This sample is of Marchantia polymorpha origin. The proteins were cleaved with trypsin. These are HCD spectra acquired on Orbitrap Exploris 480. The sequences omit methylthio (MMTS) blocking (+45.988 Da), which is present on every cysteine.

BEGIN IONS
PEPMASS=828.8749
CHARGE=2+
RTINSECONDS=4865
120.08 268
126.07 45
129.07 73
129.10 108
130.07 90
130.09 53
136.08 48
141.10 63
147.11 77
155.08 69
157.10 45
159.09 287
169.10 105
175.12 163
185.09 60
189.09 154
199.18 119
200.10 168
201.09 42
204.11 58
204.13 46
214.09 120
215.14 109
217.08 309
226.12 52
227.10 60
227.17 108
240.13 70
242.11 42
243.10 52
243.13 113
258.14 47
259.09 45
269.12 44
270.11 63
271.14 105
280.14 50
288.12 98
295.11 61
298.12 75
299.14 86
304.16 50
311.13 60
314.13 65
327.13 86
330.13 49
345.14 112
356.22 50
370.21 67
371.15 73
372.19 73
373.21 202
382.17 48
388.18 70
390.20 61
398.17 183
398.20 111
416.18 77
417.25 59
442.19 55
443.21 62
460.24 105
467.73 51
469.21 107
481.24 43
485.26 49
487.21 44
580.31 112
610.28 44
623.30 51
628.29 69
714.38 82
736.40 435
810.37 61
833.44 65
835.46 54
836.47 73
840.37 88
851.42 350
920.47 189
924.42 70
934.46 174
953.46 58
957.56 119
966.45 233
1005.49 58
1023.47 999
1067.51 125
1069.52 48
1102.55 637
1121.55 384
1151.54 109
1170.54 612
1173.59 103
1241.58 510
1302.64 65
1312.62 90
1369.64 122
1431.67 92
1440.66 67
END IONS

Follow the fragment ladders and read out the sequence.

For precursor m/z 828.8749 and charge 2+: neutral mass 1655.735 Da.

y ions read from the C-terminal end; the starting point is water plus a proton (19.018):
y1 175.12: +156.10 = R
y2 304.16: +129.04 = E
y3 417.25: +113.09 = L/I
y4 580.31: +163.06 = Y
y? 736.40: +156.09 = perhaps R, or G + V (order unknown)
y? 851.42: +115.02 = D
y? 966.45: +115.03 = a gap consistent with D
y? 1023.47: +57.02 = G
y? 1170.54: +147.07 = F
y? 1241.58: +71.04 = A
y? 1312.62: +71.04 = A
y? 1369.64: +57.02 = G
y? 1440.66: +71.02 = A
Gap from the last y ion to MH+: 216.08 = perhaps D + T, or E + S (order unknown)

b-ion series, N-terminus onward, starting at 1.007 (a proton):
b2 217.08: +216.07 = perhaps D + T, or E + S (order unknown)
b3 288.12: +71.04 = A
b4 345.14: +57.02 = G
b5 416.18: +71.04 = A
b6 487.21: +71.03 = A

Reading, N- to C-terminus: [216.07]AGAAFG[115.03]D[156.09]YLER (unresolved stretches are given as masses). L stands for leucine or isoleucine, which have the same mass.

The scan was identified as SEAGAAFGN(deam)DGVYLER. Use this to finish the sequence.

SE weighs 216.075, for the gap of 216.07.
N(deam) weighs 115.027, for the gap of 115.03.
GV weighs 156.090, for the gap of 156.09.
Calculated mass 1655.743 Da; observed 1655.735 Da.

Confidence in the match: firm, 99%
Assigned peaks:
* 120.08 = Imm-F
* 129.07 = AG internal
* 129.10 = GV-CO internal
* 136.08 = Imm-Y
* 157.10 = GV internal
* 175.12 = y1
* 189.09 = a2
* 200.10 = AGA internal
* 201.09 = EA internal
* 215.14 = LE-CO internal
* 217.08 = b2
* 243.13 = LE internal
* 270.11 = b3-H2O
* 271.14 = AGAA internal
* 288.12 = b3
* 304.16 = y2
* 327.13 = b4-H2O
* 345.14 = b4
* 388.18 = a5
* 398.17 = b5-H2O
* 416.18 = b5
* 417.25 = y3
* 469.21 = b6-H2O
* 487.21 = b6
* 580.31 = y4
* 736.40 = y6
* 851.42 = y7
* 966.45 = y8
* 1023.47 = y9
* 1170.54 = y10
* 1241.58 = y11
* 1312.62 = y12
* 1369.64 = y13
* 1440.66 = y14